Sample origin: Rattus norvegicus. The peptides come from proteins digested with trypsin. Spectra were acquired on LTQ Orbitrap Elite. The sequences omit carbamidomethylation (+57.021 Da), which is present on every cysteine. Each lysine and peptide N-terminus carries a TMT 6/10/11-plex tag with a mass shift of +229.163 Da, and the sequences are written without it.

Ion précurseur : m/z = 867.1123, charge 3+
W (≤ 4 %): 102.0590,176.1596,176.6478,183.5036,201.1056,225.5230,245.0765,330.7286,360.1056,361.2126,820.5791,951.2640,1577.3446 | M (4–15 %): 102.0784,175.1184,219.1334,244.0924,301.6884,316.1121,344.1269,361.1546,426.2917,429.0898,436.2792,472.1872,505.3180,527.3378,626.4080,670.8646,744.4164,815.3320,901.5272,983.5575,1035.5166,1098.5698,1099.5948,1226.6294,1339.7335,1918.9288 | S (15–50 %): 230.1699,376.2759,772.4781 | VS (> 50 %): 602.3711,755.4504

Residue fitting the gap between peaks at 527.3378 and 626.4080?
That is a gap of 99.0702, so it matches valine (V) (residue mass 99.0684).

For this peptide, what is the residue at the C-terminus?
Lysine [K].

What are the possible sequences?
PVTVEPMDQLDDEEGLPEK
Conf.: very strong
Other contenders: none in contention

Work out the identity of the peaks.
m/z 230.17: cleaved tag
m/z 244.09: int DQ
m/z 245.08: int DE
m/z 301.69: y3^2
m/z 316.11: int EEG
m/z 344.13: int PMD
m/z 360.11: int DDE
m/z 376.28: y1
m/z 426.29: b2
m/z 472.19: int PMDQ
m/z 505.32: y2
m/z 527.34: b3
m/z 602.37: y3
m/z 626.41: b4
m/z 755.45: b5
m/z 772.48: y5
m/z 901.53: y6
m/z 1098.57: b8
m/z 1226.63: b9

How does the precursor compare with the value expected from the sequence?
The m/z should be 867.1120 in theory, so the error is +0.4 ppm.

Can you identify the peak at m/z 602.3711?
m/z 602.3711, ion y3, the last 3 residues (PEK), charge 1+.

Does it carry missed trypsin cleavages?
Missed sites: 0.

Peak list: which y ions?
y1, y2, y3, y5 and y6.